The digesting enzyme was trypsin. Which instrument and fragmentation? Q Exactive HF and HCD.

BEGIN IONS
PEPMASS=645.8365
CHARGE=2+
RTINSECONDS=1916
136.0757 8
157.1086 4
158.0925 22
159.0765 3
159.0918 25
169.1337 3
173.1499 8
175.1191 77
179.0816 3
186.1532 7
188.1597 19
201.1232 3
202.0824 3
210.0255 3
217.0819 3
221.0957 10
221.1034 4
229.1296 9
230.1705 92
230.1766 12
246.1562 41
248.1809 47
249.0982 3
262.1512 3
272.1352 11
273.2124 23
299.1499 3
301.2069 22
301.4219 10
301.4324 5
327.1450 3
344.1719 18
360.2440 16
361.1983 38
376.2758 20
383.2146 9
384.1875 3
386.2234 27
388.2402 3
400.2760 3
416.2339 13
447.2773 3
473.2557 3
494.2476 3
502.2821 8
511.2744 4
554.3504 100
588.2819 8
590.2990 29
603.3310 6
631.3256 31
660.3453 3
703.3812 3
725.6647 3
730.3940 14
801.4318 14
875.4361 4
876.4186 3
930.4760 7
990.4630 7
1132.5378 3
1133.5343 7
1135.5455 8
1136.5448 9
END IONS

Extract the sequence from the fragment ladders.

From precursor m/z 645.8365 and charge 2+, the neutral mass comes to 1289.658 Da.

From the C-terminus, the y series, with water plus one proton (19.018) as its origin:
y1 175.1191: +156.1013 = R
y2 361.1983: +186.0792 = W
y(n) 660.3453: +299.1470 = possibly L/I + W (order not shown)
y(n) 876.4186: +216.0733 = possibly D + T, or E + S (order not shown)
y(n) 990.4630: +114.0444 = N
Gap between the last y ion and the whole peptide (MH+): 300.20 = A with the terminal +229.16

From a start of one proton (1.007), the b ions read from the N-terminal end:
b1 301.2069: +300.1996 = A with the terminal +229.16
b3 502.2821: +201.0752 = possibly N + S (order not shown)
b4 631.3256: +129.0435 = E
b5 730.3940: +99.0684 = V
b6 801.4318: +71.0378 = A
b7 930.4760: +129.0442 = possibly E
Spacing between the final b ion and MH+ minus water: 342.18 = possibly R + W (order not shown)

Joining the ladders at b 502.2821 and y 876.4186: 87.03 = S

Result: [TMT6plex]-ANSEVA<129.0442>WR, incomplete where a mass is shown.

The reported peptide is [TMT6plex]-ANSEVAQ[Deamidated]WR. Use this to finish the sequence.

Q[Deamidated] weighs 129.043, for the gap of 129.0442.
Calculated mass 1289.657 Da; observed 1289.658 Da.

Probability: 0.99
Annotation:
ion	m/z
y1-H2O	157.1086
y1-NH3	158.0925
immonium W	159.0918
y1	175.1191
cleaved tag	230.1705
a1	273.2124
b1	301.2069
y2-NH3	344.1719
y2	361.1983
b3	502.2821
a4	603.3310
b4	631.3256
y5	660.3453
b5	730.3940
b6	801.4318
y7	876.4186
b7	930.4760
y8	990.4630